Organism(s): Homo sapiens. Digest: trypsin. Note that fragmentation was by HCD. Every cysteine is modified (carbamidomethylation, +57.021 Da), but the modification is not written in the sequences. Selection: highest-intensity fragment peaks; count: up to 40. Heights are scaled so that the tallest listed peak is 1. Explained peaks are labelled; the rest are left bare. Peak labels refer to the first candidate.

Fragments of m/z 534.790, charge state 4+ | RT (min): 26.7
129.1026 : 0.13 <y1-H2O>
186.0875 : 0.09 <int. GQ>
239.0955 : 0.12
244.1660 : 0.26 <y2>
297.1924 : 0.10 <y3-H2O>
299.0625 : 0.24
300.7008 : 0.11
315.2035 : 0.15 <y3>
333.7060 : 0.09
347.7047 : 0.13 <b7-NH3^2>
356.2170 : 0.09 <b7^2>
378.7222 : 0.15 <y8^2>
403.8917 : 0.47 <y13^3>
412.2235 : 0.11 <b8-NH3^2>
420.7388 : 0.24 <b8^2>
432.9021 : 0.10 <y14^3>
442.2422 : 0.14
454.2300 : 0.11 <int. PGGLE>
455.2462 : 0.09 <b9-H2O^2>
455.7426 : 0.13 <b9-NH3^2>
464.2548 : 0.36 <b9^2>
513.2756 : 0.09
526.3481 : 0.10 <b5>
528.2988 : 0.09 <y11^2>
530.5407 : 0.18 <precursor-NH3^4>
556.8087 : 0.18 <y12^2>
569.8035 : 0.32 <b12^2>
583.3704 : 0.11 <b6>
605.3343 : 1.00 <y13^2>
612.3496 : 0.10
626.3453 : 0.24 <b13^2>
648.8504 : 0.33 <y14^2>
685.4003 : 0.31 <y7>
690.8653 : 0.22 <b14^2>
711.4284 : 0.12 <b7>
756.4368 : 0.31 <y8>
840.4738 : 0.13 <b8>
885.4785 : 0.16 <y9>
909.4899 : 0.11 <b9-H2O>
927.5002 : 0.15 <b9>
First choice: KRAAVGQESPGGLEAGNAKAPK
Certainty: near certain, 99%
Backbone bonds with an ion: 13 of 21
Species: Homo sapiens
Observed mass: 2135.131 Da